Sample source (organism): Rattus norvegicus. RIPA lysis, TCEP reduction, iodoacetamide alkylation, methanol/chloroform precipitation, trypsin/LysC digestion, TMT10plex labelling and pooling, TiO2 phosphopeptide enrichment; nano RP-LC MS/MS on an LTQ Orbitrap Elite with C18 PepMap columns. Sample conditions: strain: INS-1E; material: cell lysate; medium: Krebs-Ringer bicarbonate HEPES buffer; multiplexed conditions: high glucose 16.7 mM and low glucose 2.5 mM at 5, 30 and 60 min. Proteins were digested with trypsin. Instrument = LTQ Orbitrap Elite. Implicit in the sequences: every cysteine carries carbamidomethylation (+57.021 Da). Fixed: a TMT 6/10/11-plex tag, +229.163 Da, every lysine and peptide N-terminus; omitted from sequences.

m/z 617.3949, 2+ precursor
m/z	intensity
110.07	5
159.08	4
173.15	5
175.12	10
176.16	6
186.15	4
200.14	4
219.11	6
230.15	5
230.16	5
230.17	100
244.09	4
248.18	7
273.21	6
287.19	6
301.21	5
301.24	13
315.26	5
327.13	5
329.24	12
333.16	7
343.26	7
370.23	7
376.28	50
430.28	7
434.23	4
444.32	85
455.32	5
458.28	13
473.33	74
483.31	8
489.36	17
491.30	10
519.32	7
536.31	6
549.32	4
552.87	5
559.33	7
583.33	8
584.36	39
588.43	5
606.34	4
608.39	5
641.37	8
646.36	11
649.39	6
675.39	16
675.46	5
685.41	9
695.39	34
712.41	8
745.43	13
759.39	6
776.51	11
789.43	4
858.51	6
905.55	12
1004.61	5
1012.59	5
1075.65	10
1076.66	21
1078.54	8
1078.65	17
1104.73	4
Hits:
1. VETSVIK (prob. 0.95)
PTMs: only the fixed ones
Formula: C50[13C]8H102N10[15N]2O16
Precursor mass error: +0.5 ppm
Intensity explained: 35%
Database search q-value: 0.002
Measured neutral mass: 1232.775 Da
Ions assigned: 230.17 tag ion | 301.24 a1 | 329.24 b1 | 376.28 y1 | 430.28 a2 | 458.28 b2 | 489.36 y2 | 559.33 b3 | 588.43 y3 | 608.39 precursor-H2O++ | 646.36 b4 | 675.46 y4 | 745.43 b5 | 776.51 y5 | 858.51 b6 | 905.55 y6